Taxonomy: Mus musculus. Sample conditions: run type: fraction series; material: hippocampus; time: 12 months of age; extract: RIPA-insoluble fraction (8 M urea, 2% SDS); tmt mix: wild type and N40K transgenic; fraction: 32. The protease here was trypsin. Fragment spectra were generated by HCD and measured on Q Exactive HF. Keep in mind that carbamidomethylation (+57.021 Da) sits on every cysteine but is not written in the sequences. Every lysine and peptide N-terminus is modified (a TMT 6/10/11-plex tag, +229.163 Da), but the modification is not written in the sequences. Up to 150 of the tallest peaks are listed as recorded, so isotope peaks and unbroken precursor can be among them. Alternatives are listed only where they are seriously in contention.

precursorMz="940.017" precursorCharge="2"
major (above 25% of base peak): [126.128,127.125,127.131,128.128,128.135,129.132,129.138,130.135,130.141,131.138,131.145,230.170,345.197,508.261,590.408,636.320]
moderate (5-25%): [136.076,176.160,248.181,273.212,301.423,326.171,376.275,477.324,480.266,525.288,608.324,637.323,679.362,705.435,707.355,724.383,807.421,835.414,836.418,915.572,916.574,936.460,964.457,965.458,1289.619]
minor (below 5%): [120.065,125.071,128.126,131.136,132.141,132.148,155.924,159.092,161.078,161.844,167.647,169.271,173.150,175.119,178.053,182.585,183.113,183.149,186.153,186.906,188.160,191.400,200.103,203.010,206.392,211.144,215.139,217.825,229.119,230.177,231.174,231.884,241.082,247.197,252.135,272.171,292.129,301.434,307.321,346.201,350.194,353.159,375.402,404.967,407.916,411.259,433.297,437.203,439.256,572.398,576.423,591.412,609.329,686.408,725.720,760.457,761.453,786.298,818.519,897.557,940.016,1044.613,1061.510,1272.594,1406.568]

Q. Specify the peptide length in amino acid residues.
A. It has 12 residues.

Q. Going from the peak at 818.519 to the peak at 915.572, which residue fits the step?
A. Difference 97.053, in line with proline (P) (residue mass 97.053).

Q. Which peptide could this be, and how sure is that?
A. DYQAQEPLDLTK [near certain]

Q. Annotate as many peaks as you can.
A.
| m/z | ion |
|---|---|
| 376.275 | y1 |
| 477.324 | y2 |
| 590.408 | y3 |
| 705.435 | y4 |
| 818.519 | y5 |
| 915.572 | y6 |
| 1044.613 | y7 |
| 345.197 | b1 |
| 508.261 | b2 |
| 636.320 | b3 |
| 707.355 | b4 |
| 835.414 | b5 |
| 964.457 | b6 |
| 1061.510 | b7 |
| 1289.619 | b9 |
| 572.398 | y3-H2O |
| 897.557 | y6-H2O |
| 1272.594 | b9-NH3 |
| 480.266 | a2 |
| 608.324 | a3 |
| 679.362 | a4 |
| 807.421 | a5 |
| 936.460 | a6 |
| 940.016 | p^2+ |
| 183.149 | internal PL-CO |
| 200.103 | internal QA |
| 211.144 | internal PL |
| 215.139 | internal LT |
| 229.119 | internal LD |
| 292.129 | internal YQ |
| 326.171 | internal PLD |
| 439.256 | internal PLDL |
| 136.076 | Y immonium |
| 230.170 | intact tag |
| 126.128 | reporter |
| 127.125 | reporter |
| 127.131 | reporter |
| 128.126 | reporter |
| 128.128 | reporter |
| 128.135 | reporter |
| 129.132 | reporter |
| 129.138 | reporter |
| 130.135 | reporter |
| 130.141 | reporter |
| 131.136 | reporter |
| 131.138 | reporter |
| 131.145 | reporter |
| 132.141 | reporter 13C |
| 132.148 | reporter 13C |
| 231.174 | intact tag 13C |
| 346.201 | b1 13C |
| 591.412 | y3 13C |
| 609.329 | a3 13C |
| 637.323 | b3 13C |
| 836.418 | b5 13C |
| 916.574 | y6 13C |
| 965.458 | b6 13C |

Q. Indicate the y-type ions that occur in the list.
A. y1, y2, y3, y4, y5, y6 and y7.

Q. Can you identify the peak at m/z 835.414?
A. m/z 835.414 is identified as b5, representing the first 5 residues (DYQAQ), charge 1+.